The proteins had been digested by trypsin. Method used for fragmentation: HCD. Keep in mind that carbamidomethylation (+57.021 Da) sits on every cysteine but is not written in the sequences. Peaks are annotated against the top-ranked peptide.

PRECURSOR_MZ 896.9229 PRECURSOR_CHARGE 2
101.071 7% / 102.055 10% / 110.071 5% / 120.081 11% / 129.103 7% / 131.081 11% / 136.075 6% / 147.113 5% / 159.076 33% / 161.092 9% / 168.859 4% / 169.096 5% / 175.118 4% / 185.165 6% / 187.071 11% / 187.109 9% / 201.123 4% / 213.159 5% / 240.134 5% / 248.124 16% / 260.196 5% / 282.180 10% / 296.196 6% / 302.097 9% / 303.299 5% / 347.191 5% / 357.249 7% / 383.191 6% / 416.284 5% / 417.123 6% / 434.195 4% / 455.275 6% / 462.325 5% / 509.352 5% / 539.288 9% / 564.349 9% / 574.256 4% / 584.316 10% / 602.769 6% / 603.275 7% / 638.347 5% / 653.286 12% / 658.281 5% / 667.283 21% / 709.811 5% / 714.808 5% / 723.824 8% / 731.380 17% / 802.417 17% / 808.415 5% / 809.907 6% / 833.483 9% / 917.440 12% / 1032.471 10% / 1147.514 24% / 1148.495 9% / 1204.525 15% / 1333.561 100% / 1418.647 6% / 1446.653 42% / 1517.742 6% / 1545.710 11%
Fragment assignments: {"161.092": "y2 +AA", "248.124": "y3 +S", "347.191": "y4 +V", "455.275": "b4", "584.316": "b5 +E", "731.380": "b6 +F", "802.417": "b7 +A", "917.440": "b8 +D", "1032.471": "b9 +D", "1147.514": "b10 +D", "574.256": "b10^2+", "1204.525": "b11 +G", "602.769": "b11^2+", "1333.561": "b12 +E", "667.283": "b12^2+", "1446.653": "b13 +L", "723.824": "b13^2+", "1545.710": "b14 +V", "658.281": "b12-H2O^2+", "1418.647": "a13", "131.081": "int SA-CO", "159.076": "int SA", "169.096": "int VS-H2O", "185.165": "int LV-CO", "187.071": "int AD", "187.109": "int VS", "213.159": "int LV", "302.097": "int ADD", "417.123": "int ADDD", "101.071": "Q immonium", "102.055": "E immonium", "120.081": "F immonium", "603.275": "b11^2+ M+1"}
Proposed sequence: RLGQEFADDDGELVSAA (prob. 99%)
Molecular formula: C75H117N21O30; Precursor mass error: +2.1 ppm; Share of listed intensity explained: 72%; Measured neutral mass: 1791.831 Da